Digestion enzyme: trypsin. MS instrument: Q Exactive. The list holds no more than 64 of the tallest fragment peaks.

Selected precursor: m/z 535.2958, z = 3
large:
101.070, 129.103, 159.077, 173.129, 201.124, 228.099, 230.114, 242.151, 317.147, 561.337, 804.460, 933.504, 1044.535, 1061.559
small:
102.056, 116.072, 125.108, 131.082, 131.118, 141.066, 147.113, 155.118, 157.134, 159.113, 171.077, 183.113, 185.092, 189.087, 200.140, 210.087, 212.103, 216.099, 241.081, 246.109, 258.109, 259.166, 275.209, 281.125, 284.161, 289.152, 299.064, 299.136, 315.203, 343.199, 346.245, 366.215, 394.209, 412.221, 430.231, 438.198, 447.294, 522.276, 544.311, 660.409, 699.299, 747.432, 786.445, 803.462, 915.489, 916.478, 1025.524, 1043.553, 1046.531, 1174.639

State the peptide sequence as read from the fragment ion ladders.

Charge 3+ and m/z 535.2958 put the neutral mass of the precursor at 1602.866 Da.

Beginning at water plus a proton (19.018), read the y ions from the C-terminus:
y1 147.113: +128.095 = K
y2 275.209: +128.096 = K
y3 346.245: +71.036 = A
y4 447.294: +101.049 = T
y5 561.337: +114.043 = N
y6 660.409: +99.072 = V
y7 747.432: +87.023 = S
y8 804.460: +57.028 = G
y9 933.504: +129.044 = E
y10 1061.559: +128.055 = Q
y11 1174.639: +113.080 = L/I
Last y ion to MH+: 429.23 = residues not identified by this step

Stepping through the b ions from the N-terminus, beginning from a proton (1.007):
b2 201.124: +200.117 = possibly L/I + S, or T + V
b? 430.231: +229.107 = possibly Q + T

Putting the steps together: [200.117][229.107]LQEGSVNTAKK. This is not a full sequence. Each L may be isoleucine.

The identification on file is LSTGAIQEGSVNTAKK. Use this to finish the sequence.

LS weighs 200.116, for the gap of 200.117.
TGA weighs 229.106, for the gap of 229.107.
Its calculated mass is 1602.858 Da, and the precursor gives 1602.866.

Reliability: confident, 99%
Assigned peaks: 101.070 Imm-Q; 102.056 Imm-E; 129.103 y_1-H2O; 131.082 internal-TG-CO; 141.066 internal-TG-H2O; 147.113 y_1; 159.077 internal-TG; 171.077 internal-ST-H2O; 173.129 a_2; 183.113 b_2-H2O; 189.087 internal-ST; 200.140 internal-AK; 201.124 b_2; 212.103 internal-TGA-H2O; 216.099 internal-NT; 228.099 internal-STG-H2O; 230.114 internal-TGA; 242.151 internal-IQ; 246.109 internal-STG; 258.109 internal-QE; 275.209 y_2; 284.161 b_3-H2O; 317.147 internal-STGA; 343.199 internal-TGAI; 346.245 y_3; 412.221 b_5-H2O; 430.231 b_5; 447.294 y_4; 522.276 y_10-H2O++; 544.311 y_5-NH3; 561.337 y_5; 660.409 y_6; 747.432 y_7; 786.445 y_8-H2O; 804.460 y_8; 915.489 y_9-H2O; 916.478 y_9-NH3; 933.504 y_9; 1025.524 b_11-H2O; 1044.535 y_10-NH3; 1061.559 y_10; 1174.639 y_11